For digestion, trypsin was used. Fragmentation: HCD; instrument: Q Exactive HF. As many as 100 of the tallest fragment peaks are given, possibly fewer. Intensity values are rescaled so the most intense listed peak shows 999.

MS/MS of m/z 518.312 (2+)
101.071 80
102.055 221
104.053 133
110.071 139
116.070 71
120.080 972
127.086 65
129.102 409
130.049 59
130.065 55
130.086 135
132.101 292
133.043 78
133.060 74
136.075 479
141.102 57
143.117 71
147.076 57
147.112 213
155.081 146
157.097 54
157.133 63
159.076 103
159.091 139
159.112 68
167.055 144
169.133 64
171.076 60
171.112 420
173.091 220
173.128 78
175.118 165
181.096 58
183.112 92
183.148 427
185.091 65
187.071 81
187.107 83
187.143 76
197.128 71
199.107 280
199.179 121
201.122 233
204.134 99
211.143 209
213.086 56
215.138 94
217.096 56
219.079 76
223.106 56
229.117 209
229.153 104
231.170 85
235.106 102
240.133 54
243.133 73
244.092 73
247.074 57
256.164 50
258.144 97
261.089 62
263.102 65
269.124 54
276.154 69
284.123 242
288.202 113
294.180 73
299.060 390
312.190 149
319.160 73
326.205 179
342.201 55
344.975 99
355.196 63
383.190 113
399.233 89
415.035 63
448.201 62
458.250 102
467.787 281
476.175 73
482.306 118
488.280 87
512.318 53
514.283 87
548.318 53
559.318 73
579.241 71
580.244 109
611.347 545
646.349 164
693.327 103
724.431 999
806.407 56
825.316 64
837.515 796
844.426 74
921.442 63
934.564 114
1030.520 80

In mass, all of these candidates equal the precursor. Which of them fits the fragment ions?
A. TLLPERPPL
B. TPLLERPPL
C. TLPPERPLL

Option: B; peptide: TPLLERPPL. Ion matches (b and y): 8 for A, 11 for B and 6 for C.

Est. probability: 99%
Annotation:
- 132.10: y1
- 229.15: y2
- 326.21: y3
- 482.31: y4
- 611.35: y5
- 724.43: y6
- 837.52: y7
- 934.56: y8
- 467.79: y8^2
- 199.11: b2
- 312.19: b3
- 211.14: y2-18
- 181.10: b2-18
- 294.18: b3-18
- 171.11: a2
- 399.23: int(LER)
- 512.32: int(LLER)
- 102.06: immonium E